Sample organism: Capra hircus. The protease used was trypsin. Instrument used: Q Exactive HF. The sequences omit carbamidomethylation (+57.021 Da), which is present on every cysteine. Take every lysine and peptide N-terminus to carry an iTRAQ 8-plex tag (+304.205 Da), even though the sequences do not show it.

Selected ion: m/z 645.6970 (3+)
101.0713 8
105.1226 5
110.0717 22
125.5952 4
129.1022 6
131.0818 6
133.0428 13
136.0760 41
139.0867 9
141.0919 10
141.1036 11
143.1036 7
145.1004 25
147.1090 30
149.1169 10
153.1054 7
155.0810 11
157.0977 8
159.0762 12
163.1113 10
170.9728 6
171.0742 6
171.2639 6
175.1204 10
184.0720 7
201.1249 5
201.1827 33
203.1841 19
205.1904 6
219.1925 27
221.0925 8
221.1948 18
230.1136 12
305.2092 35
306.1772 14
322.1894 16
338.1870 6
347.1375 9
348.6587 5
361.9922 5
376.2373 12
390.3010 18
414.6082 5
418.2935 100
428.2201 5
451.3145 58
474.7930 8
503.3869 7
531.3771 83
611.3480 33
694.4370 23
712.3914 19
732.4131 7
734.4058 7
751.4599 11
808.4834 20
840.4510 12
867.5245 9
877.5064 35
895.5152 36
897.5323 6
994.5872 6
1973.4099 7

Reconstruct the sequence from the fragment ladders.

The precursor sits at m/z 645.6970 with charge 3+, so the neutral mass is 1934.069 Da.

Starting from water plus a proton (19.018), the y series reads from the C-terminus:
y1 451.3145: +432.2967 = K(+304.21)
y2 611.3480: +160.0335 = C(+57.02)
y3 712.3914: +101.0434 = T
y ion 840.4510: +128.0596 = maybe Q, or A + G; order not shown
Subtract the last y ion from the whole peptide (MH+): 1094.63 = an unresolved gap

Beginning at a proton (1.007), read the b ions from the N-terminus:
b1 418.2935: +417.2862 = L/I with the terminal +304.21
b2 531.3771: +113.0836 = L/I
b3 694.4370: +163.0599 = Y
b4 751.4599: +57.0229 = G
b5 808.4834: +57.0235 = G
b6 895.5152: +87.0318 = S
b7 994.5872: +99.0720 = V

From b 994.5872, y 840.4510 and the neutral mass: 101.05 = T

These steps get as far as LLYGGSVT[gap 128.0596]TCK, leaving the gaps open. Any L could be I.

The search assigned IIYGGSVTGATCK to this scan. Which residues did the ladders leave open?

GA accounts for the 128.0596 gap (calc. 128.059).
Its calculated mass is 1934.076 Da, and the precursor gives 1934.069.

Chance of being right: 0.99
Peak annotations: 131.0818 = internal TG-CO | 133.0428 = imm C(cam) | 136.0760 = imm Y | 159.0762 = internal TG | 221.0925 = internal YG | 230.1136 = internal TGA | 305.2092 = intact tag | 306.1772 = y2^2 | 390.3010 = a1 | 418.2935 = b1 | 451.3145 = y1 | 503.3869 = a2 | 531.3771 = b2 | 611.3480 = y2 | 694.4370 = b3 | 712.3914 = y3 | 751.4599 = b4 | 808.4834 = b5 | 840.4510 = y5 | 867.5245 = a6 | 877.5064 = b6-H2O | 895.5152 = b6 | 994.5872 = b7